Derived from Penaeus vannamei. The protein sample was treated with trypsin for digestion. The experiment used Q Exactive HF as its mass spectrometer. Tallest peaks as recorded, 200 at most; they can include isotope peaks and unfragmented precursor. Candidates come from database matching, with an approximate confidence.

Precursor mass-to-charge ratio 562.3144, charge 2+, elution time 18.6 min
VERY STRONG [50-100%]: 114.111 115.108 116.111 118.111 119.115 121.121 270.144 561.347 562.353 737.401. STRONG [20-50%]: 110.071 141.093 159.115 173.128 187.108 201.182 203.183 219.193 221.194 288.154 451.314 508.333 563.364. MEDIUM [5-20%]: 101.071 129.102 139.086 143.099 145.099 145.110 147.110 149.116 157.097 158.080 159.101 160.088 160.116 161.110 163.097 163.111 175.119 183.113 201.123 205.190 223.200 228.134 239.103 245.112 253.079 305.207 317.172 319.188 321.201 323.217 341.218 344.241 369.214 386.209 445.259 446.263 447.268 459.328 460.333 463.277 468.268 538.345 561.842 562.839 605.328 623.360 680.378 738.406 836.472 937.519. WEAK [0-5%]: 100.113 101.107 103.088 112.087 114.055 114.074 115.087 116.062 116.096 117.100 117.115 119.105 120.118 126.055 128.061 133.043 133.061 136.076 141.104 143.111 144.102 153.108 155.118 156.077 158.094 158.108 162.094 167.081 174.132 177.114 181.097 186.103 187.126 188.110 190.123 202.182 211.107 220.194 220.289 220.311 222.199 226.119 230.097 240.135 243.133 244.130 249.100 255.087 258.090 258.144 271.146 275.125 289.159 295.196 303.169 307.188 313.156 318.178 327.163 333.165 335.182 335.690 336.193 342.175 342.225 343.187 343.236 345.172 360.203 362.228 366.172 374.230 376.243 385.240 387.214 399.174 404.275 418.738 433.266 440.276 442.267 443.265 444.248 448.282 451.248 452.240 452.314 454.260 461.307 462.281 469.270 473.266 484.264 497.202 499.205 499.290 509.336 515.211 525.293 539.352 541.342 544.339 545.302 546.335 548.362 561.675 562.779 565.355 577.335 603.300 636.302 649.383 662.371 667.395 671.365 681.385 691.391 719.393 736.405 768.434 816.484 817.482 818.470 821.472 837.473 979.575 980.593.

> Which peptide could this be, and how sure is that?
SVTVGGDGK[+304.2054]
How sure: 99%

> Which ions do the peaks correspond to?
114.11 reporter, 121.12 reporter, 115.11 reporter, 118.11 reporter, 737.40 y5+, 116.11 reporter, 119.12 reporter, 270.14 b3-H2O+, 187.11 b2+, 159.12 a2+, 508.33 y2+, 288.15 b3+, 451.31 y1+, 738.41 y5+ iso1, 305.21 whole tag, 680.38 y4+, 836.47 y6+, 369.21 y5++, 937.52 y7+, 160.12 a2+ iso1, 623.36 y3+, 188.11 b2+ iso1, 509.34 y2+ iso1, 120.12 reporter, 271.15 b3-H2O+ iso1, 837.47 y6+ iso1, 681.39 y4+ iso1, 289.16 b3+ iso1, 719.39 y5-H2O+, 360.20 y5-H2O++, 452.31 y1+ iso1, 119.11 reporter, 117.12 reporter, 444.25 b5+, 418.74 y6++, 662.37 y4-H2O+, 818.47 y6-H2O+, 258.14 TVG internal

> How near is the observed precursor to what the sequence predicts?
m/z (calc) = 562.3167; error = -4.0 ppm.

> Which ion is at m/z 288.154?
The peak at m/z 288.154 belongs to b3+, i.e. the first 3 residues (SVT), charge 1+.

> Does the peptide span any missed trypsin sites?
Count: 0.

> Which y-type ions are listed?
y1, y2, y3, y4, y5, y6 and y7.